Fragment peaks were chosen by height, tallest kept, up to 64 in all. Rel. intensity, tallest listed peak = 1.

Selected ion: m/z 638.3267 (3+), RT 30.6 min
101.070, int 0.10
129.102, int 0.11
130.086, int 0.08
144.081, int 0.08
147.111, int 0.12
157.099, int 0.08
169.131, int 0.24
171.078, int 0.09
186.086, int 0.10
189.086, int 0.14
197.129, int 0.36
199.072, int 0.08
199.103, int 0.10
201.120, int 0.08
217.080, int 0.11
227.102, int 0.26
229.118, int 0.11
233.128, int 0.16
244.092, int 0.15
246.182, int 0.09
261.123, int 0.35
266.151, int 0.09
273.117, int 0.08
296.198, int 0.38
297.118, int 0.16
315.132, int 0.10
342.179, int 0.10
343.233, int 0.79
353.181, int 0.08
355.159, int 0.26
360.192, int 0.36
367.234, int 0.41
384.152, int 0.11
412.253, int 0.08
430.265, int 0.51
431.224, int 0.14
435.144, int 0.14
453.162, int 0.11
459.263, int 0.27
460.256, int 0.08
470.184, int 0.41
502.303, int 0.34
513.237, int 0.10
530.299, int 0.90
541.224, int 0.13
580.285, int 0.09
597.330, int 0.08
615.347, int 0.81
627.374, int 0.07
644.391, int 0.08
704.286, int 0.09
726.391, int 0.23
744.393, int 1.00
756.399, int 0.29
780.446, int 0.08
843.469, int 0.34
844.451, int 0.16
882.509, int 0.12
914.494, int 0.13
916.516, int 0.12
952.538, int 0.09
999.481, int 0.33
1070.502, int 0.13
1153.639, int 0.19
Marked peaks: 147.111 is y1 | 246.182 is y2 | 343.233 is y3 | 430.265 is y4 | 615.347 is y6 | 744.393 is y7 | 843.469 is y8 | 914.494 is y9 | 261.123 is b2 | 360.192 is b3 | 459.263 is b4 | 530.299 is b5 | 756.399 is b7 | 999.481 is b9 | 1070.502 is b10 | 129.102 is y1-H2O | 130.086 is y1-NH3 | 412.253 is y4-H2O | 597.330 is y6-H2O | 726.391 is y7-H2O | 342.179 is b3-H2O | 233.128 is a2 | 502.303 is a5 | 186.086 is internal GQ | 197.129 is internal PV | 227.102 is internal PE | 229.118 is internal VE | 244.092 is internal QD | 296.198 is internal PVV | 315.132 is internal QDA | 355.159 is internal PEQ | 367.234 is internal PVVA | 541.224 is internal PEQDA | 101.070 is imm. Q
Possible identities:
#1 YPVVAPEQDAVEGQSPVK (firm)
PTMs: none
Theoretical neutral mass: 1911.9578 Da
Matched intensity: 74%
Bond coverage: 13 of 17
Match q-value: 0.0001
Precursor neutral mass: 1911.958 Da
Order taken from the database: Y1-P2, P6-E7, Q8-D9, G13-Q14

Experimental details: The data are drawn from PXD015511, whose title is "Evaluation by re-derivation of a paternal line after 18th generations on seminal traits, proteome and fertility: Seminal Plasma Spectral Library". Biological source: Oryctolagus cuniculus. Sample details: strain: paternal line R; material: seminal plasma; extract: 1D SDS-PAGE gel slices, in-gel trypsin digest. The proteins had been digested by trypsin. Source instrument: TripleTOF 5600.